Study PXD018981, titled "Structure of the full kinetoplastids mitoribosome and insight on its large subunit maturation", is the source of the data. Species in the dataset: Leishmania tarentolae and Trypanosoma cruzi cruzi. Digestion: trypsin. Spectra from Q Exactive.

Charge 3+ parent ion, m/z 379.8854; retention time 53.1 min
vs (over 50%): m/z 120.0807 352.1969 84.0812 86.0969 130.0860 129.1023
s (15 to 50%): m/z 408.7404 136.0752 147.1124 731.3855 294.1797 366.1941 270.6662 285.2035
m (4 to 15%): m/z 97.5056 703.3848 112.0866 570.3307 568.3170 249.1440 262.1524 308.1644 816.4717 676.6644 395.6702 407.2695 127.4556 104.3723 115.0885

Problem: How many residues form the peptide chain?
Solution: It has 9 residues.

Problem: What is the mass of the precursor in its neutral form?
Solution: The expression (m/z − 1.00728) × 3 evaluates to 1136.634 Da.

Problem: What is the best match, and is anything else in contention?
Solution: RKPDAYIFK (99%)

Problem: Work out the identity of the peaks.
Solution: 84.0812 (K-NH3 immonium), 86.0969 (L/I immonium), 112.0866 (R-NH3 immonium), 120.0807 (F immonium), 129.1023 (y1-H2O), 130.0860 (y1-NH3), 136.0752 (Y immonium), 147.1124 (y1), 249.1440 (b4++), 285.2035 (b2), 294.1797 (y2), 366.1941 (b6++), 407.2695 (y3), 568.3170 (b5), 570.3307 (y4), 703.3848 (a6), 731.3855 (b6)

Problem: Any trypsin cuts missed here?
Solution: The count is 1, after R1.